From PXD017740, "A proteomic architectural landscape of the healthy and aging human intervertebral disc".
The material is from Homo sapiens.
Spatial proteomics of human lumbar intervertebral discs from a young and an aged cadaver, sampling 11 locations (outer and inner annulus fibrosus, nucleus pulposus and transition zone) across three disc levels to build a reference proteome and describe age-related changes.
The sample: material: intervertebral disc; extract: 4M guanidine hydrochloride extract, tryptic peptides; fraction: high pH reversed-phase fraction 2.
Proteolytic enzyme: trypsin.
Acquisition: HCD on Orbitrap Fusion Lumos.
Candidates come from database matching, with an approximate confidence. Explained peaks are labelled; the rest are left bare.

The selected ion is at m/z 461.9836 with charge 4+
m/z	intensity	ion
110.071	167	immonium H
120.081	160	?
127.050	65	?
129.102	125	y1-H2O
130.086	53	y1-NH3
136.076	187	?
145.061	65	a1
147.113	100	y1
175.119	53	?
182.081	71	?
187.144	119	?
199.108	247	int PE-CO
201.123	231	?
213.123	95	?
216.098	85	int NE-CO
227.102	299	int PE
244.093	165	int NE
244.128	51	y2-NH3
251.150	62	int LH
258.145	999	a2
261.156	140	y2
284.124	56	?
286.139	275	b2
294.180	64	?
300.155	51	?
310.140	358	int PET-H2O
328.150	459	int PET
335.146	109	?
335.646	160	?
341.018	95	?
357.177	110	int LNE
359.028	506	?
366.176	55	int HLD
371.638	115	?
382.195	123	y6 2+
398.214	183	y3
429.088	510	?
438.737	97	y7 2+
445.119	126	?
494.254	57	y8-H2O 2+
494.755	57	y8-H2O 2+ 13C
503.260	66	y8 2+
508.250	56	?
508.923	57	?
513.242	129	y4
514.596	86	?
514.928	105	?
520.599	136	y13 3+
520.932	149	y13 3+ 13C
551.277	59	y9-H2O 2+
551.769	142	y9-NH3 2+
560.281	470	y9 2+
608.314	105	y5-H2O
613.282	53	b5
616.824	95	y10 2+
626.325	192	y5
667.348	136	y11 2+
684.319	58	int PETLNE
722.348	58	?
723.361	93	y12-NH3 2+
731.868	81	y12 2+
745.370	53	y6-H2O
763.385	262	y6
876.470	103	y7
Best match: [+57.0215]-DLPETLNELHLDHNK 65%; else D[+57.0215]LPETLNELHLDHNK 5%; else anything else 30%
Localization is not certain.